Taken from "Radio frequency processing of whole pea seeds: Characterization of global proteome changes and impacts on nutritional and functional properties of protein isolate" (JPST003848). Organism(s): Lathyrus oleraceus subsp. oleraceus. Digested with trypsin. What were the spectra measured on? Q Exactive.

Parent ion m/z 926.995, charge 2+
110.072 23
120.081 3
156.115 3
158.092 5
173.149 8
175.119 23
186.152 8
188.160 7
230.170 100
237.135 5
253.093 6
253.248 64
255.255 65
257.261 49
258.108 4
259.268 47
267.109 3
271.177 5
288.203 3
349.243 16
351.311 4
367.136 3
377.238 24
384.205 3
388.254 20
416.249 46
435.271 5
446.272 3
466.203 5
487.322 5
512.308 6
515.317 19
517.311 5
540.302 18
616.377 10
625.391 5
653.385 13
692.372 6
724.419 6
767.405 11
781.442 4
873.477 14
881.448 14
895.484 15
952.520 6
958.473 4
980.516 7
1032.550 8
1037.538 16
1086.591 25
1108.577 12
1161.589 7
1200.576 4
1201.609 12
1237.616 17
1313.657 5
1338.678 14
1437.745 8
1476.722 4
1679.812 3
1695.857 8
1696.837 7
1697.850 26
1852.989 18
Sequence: (+229.16)-WVHDNVGAEVAASLR - 99%
Modifications: a TMT 6/10/11-plex tag on the N-terminus; Formula: C79[13C]4H130N23[15N]O24; Matched intensity: 49%; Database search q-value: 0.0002; Source protein: Triose-phosphate isomerase (KIW84_057850, A0A9D5ANH2); Protein positions: 192-206; Organism: Pisum sativum
Marked peaks: 230.170 whole tag, 416.249 b_1, 1086.591 y_11, 110.072 imm. H, 175.119 y_1, 388.254 a_1, 515.317 b_2, 1852.989 precursor, 1237.616 b_9, 1037.538 b_7, 873.477 y_9, 1338.678 y_13, 881.448 b_5, 1201.609 y_12, 1108.577 b_8, 767.405 b_4, 616.377 y_6, 1437.745 y_14, 980.516 b_6, 952.520 a_6, 487.322 a_2, 466.203 int VHDN, 271.177 y_2-NH3, 517.311 y_5, 158.092 y_1-NH3, 258.108 int GAE, 288.203 y_2, 367.136 int HDN, 446.272 y_4